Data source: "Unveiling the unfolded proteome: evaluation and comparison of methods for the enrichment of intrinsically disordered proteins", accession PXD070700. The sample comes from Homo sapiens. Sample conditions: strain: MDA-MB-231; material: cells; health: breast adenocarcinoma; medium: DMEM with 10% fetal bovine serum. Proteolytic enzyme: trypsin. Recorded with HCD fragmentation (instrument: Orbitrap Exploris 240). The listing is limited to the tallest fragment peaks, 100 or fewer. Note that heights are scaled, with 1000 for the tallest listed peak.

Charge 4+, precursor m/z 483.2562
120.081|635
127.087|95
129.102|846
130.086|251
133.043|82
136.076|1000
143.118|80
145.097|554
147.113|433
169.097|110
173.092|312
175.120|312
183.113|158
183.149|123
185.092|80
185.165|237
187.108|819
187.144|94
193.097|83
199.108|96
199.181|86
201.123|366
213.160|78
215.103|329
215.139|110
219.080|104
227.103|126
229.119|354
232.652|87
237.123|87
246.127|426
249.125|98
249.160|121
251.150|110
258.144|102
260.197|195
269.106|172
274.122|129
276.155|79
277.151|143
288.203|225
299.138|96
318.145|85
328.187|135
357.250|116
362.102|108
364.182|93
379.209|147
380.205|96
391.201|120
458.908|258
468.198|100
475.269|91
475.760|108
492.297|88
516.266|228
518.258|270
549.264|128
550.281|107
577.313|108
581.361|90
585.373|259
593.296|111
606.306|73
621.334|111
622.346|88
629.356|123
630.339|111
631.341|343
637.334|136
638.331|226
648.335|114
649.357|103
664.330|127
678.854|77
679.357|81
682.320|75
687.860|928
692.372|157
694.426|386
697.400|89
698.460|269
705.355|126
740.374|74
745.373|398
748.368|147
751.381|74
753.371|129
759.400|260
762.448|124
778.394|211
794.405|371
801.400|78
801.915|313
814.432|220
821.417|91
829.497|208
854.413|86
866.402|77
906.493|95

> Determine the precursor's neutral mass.
Mass (neutral) 1928.996 Da, computed as (m/z − 1.00728) × 4.

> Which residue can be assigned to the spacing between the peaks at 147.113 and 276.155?
Here the gap is 129.042, a match for glutamate (E) with its residue mass of 129.043.

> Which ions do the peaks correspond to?
129.102 -> y1-H2O, 130.086 -> y1-NH3, 147.113 -> y1, 201.123 -> a2, 229.119 -> b2, 258.144 -> y2-H2O, 276.155 -> y2, 328.187 -> b3, 458.908 -> y12+++, 606.306 -> y16+++, 678.854 -> y12-H2O++, 687.860 -> y12++, 745.373 -> y13++, 778.394 -> y7, 801.915 -> y14++, 906.493 -> y8

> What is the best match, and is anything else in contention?
IDVLDPEELKSESAKEK
Est. probability: 98%
Probable second peptide in the scan: HMLPTVLR, 2+, precursor 483.78. Ions: 175.120 -> y1, 269.106 -> b2, 288.203 -> y2, 585.373 -> y5, 679.357 -> b6, 698.460 -> y6, 829.497 -> y7